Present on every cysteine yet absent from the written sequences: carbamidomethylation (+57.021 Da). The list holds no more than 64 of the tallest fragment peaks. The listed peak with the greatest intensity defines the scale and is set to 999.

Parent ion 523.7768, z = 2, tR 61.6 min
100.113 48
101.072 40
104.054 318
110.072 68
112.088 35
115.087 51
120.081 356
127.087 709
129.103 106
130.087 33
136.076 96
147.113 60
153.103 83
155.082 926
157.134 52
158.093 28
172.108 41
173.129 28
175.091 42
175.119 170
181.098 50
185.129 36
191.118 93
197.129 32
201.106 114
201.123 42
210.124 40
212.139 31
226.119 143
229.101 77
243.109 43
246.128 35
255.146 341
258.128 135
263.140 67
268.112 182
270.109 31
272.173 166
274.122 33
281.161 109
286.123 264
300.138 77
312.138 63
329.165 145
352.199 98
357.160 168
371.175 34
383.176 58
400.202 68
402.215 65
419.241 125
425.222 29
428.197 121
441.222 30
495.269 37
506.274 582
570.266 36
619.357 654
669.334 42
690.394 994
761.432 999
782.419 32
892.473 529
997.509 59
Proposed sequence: GPMAAISFPR (secure, 99%)
Formula: C47H75N13O12S
Monoisotopic mass: 1045.5379 Da
Precursor mass error: +1.1 ppm
Backbone bonds with an ion: 9 of 9
Order not shown by the fragments: none
Ion assignments: [(175.119, "y1"), (272.173, "y2"), (419.241, "y3"), (506.274, "y4"), (619.357, "y5"), (690.394, "y6"), (761.432, "y7"), (892.473, "y8"), (495.269, "y9²⁺"), (155.082, "b2"), (286.123, "b3"), (357.160, "b4"), (428.197, "b5"), (158.093, "y1-NH3"), (255.146, "y2-NH3"), (402.215, "y3-NH3"), (268.112, "b3-H2O"), (127.087, "a2"), (258.128, "a3"), (329.165, "a4"), (400.202, "a5"), (157.134, "int. AI-CO"), (173.129, "int. IS-CO"), (185.129, "int. AI"), (201.106, "int. PM-CO"), (201.123, "int. IS"), (229.101, "int. PM"), (274.122, "int. MAA"), (300.138, "int. PMA"), (371.175, "int. PMAA"), (104.054, "immonium M"), (112.088, "immonium R-NH3"), (120.081, "immonium F")]

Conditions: Derived from Homo sapiens. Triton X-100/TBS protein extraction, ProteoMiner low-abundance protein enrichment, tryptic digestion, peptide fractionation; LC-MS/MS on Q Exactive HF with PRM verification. Sample details: material: bladder tissue; method: LC-MS/MS, Q Exactive HF. enzyme=trypsin. Method used for fragmentation: HCD.